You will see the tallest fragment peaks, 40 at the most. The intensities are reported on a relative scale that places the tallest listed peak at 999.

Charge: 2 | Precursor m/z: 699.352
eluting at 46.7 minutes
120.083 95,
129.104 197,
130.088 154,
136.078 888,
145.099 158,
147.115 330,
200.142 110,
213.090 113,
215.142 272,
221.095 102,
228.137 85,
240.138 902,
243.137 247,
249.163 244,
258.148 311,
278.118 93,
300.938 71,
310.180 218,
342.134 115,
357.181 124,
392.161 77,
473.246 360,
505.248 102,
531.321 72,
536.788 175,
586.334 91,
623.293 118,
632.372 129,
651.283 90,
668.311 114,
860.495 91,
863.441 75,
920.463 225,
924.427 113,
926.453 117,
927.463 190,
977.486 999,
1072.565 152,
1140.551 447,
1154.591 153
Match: GSLYGGYNIYYK (99%)
Intensity explained: 65%
Backbone bonds with an ion: 8 of 11
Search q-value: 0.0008
Source protein: Uncharacterized protein (CKN69_13170, A0A2R8A294)
Location: 34-45
Protein's organism: Carnobacterium divergens
Explained peaks:
147.115 → y1 +K
310.180 → y2 +Y
473.246 → y3 +Y
586.334 → y4 +I
863.441 → y6 +YN
920.463 → y7 +G
977.486 → y8 +G
1140.551 → y9 +Y
258.148 → b3 +GSL
129.104 → y1-H2O
130.088 → y1-NH3
240.138 → b3-H2O
200.142 → internal-NI-CO
221.095 → internal-YG
228.137 → internal-NI
278.118 → internal-YN
392.161 → internal-GGYN
136.078 → Y immonium

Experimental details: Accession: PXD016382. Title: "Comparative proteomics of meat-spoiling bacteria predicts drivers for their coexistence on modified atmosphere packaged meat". Sample conditions: material: bacterial cells; medium: meat simulation medium; time: exponential growth phase. Protein digestion was performed with trypsin. MS2 spectra: HCD, acquired on Q Exactive HF-X.